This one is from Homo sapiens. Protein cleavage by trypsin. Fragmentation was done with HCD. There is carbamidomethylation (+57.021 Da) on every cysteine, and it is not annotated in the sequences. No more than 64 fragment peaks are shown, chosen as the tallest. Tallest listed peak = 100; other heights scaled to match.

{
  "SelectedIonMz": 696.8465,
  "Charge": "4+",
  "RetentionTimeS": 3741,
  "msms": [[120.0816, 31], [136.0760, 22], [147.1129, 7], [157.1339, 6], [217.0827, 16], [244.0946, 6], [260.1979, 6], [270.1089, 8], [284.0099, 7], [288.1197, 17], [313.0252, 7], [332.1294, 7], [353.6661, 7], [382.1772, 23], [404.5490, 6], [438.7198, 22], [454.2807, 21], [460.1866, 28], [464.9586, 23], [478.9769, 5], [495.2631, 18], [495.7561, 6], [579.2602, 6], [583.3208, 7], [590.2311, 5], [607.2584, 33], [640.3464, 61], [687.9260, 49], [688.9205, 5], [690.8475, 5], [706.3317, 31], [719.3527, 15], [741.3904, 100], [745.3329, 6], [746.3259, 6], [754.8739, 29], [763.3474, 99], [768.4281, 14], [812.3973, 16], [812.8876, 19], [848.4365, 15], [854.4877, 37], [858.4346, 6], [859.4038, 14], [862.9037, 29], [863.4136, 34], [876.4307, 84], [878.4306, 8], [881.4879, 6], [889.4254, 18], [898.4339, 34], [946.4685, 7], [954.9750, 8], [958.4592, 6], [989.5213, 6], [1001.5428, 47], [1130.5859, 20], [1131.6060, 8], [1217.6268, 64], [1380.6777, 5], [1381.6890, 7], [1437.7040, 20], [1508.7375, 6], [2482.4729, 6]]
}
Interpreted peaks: 120.08 [imm F]; 136.08 [imm Y]; 147.11 [y1]; 217.08 [internal TD]; 244.09 [internal DAG]; 260.20 [y2]; 270.11 [internal ATD-H2O]; 288.12 [internal ATD]; 332.13 [b3]; 454.28 [y4]; 460.19 [b4]; 579.26 [a5]; 583.32 [y5]; 590.23 [b5-NH3]; 607.26 [b5]; 640.35 [y6]; 690.85 [y12^2]; 706.33 [b6]; 719.35 [y13^2]; 741.39 [y7]; 745.33 [b7-H2O]; 746.33 [b7-NH3]; 754.87 [y14^2]; 763.35 [b7]; 812.40 [y15^2]; 848.44 [a8]; 854.49 [y8]; 858.43 [b8-H2O]; 859.40 [b8-NH3]; 862.90 [y16^2]; 876.43 [b8]; 889.43 [y17-H2O^2]; 898.43 [y17^2]; 946.47 [y18-NH3^2]; 954.98 [y18^2]; 989.52 [b9]; 1001.54 [y9]; 1130.59 [y10]; 1217.63 [y11]; 1380.68 [y12]; 1381.69 [y12 13C]; 1437.70 [y13]; 1508.74 [y14]
Sequence: PSM(+15.99)QFVGLLATDAGYSEFLTGEGHLK
Confidence: very strong, 99%
Other possibilities: none
Modifications: oxidation on M3 | Formula: C125H190N30O40S | Error: +3.3 ppm | Bond coverage: 22 of 25 | Source protein: Protein zyg-11 homolog B (ZYG11B, Q9C0D3) | Residues: 292-317 | Observed mass: 2783.357 Da | Order not shown by the fragments: P1-M3, G23-H24